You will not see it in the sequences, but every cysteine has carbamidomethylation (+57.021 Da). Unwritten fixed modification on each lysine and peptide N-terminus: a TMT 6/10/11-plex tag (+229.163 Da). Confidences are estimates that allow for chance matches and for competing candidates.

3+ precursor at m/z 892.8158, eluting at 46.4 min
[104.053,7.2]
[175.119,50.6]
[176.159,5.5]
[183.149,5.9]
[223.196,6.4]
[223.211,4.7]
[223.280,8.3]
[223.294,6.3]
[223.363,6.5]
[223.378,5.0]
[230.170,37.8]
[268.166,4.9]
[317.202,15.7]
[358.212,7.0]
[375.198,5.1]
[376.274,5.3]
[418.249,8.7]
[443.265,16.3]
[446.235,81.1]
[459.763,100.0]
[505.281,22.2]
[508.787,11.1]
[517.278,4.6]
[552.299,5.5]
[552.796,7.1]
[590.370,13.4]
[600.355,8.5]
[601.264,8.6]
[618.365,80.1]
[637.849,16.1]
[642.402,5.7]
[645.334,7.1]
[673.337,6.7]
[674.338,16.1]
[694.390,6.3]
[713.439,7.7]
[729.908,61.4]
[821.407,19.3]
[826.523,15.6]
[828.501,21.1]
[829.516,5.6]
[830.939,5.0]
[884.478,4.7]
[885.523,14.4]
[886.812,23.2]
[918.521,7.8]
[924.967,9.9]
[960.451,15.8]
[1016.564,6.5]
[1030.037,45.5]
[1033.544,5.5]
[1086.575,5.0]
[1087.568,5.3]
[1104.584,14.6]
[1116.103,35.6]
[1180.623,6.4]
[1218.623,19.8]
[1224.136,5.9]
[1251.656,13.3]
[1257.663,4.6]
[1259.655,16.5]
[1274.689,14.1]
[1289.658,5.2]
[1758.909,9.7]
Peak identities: 175.12 y1; 375.20 y3; 446.24 y4; 918.52 y6; 459.76 y6++; 1033.54 y7; 517.28 y7++; 1104.58 y8; 552.80 y8++; 1274.69 y10; 637.85 y10++; 694.39 y11++; 729.91 y12++; 830.94 y14++; 924.97 y16++; 1030.04 y18++; 1086.58 y19++; 1180.62 y21++; 317.20 b1; 418.25 b2; 505.28 b3; 618.37 b4; 828.50 b6; 885.52 b7; 1016.56 b8; 1218.62 b10; 1289.66 b11; 1758.91 b16; 1116.10 b18++; 1251.66 b21++; 1257.66 y10-NH3; 600.36 b4-H2O; 590.37 a4; 886.81 prec-H2O+++; 268.17 int(PIG); 601.26 int(PIGMSD); 104.05 imm. M; 230.17 tag ion
Ranked matches:
* STSLPIGMSDALGIADKDAAER (prob. 99%)
PTMs: only the fixed ones; Intensity explained: 78%; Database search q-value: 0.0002; Taxon: Oceanidesulfovibrio marinus; Observed mass: 2675.426 Da; Order taken from the database: P5-I6, S9-D10, G13-I14, K17-D18, A20-E21

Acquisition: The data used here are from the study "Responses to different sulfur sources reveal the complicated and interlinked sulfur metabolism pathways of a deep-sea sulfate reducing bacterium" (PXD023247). Organism: Oceanidesulfovibrio marinus. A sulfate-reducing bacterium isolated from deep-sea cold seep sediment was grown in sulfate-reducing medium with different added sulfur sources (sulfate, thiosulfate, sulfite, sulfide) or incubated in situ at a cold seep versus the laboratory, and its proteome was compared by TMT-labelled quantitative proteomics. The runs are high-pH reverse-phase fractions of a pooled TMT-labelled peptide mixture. Sample conditions: run type: fraction series; strain: CS1; material: cells. Protein digestion was performed with trypsin. The mass spectrometer used was Q Exactive Plus, with HCD as the fragmentation method.